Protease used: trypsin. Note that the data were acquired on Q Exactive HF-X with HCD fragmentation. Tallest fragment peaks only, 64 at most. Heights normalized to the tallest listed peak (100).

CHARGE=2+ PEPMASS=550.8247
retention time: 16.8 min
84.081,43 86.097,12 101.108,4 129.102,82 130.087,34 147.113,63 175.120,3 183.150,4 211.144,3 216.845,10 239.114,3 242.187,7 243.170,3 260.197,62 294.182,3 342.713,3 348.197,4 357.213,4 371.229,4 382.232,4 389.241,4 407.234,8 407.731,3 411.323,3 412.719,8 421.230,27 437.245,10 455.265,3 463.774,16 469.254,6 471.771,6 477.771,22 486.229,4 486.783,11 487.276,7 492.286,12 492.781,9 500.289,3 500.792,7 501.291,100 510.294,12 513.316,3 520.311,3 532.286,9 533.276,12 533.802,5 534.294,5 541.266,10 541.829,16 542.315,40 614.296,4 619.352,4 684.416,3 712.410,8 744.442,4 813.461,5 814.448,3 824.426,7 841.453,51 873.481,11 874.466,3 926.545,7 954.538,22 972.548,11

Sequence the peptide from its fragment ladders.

Precursor m/z 550.8247 at 2+ works out to 1099.635 Da neutral mass.

y series, read from the C-terminus, starting from water plus a proton (19.018):
y1 147.113: +128.095 = K
y2 260.197: +113.084 = L/I
y3 389.241: +129.044 = E
y? 744.442: +355.201 = a stretch of undetermined residues
y? 873.481: +129.039 = E
y? 972.548: +99.067 = V
The whole peptide (MH+) lies 128.09 above the last y ion, matching K

b-ion ladder, read starting at the N-terminus, from a single proton (1.007):
b? 357.213: +356.206 = a stretch of undetermined residues
b? 513.316: +156.103 = R
b? 712.410: +199.094 = tentatively A + Q, order unknown
b? 841.453: +129.043 = E
b? 954.538: +113.085 = L/I
Last b -> MH+ - H2O (whole peptide): 128.09 = K

Sequence with mass gaps: KVER[199.094 Da]ELK. Read L as L or I.

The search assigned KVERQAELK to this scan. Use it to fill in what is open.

The gap of 199.094 is QA, calculated 199.096.
Total: 1099.635 Da calculated, 1099.635 Da from the precursor.

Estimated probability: 0.99
Assigned peaks:
imm(K-NH3): 84.081
imm(L/I): 86.097
a1: 101.108
y1-H2O: 129.102
y1-NH3: 130.087
y1: 147.113
b2-NH3: 211.144
y2-H2O: 242.187
y2-NH3: 243.170
y2: 260.197
b6-NH3(2+): 348.197
b3: 357.213
y3-H2O: 371.229
y3: 389.241
b7-NH3(2+): 412.719
b7(2+): 421.230
y7(2+): 437.245
b8-NH3(2+): 469.254
b8(2+): 477.771
y8(2+): 486.783
b4: 513.316
precursor-NH3(2+): 542.315
a6: 684.416
b6: 712.410
y6: 744.442
a7: 813.461
b7-NH3: 824.426
b7: 841.453
y7: 873.481
a8: 926.545
b8: 954.538
y8: 972.548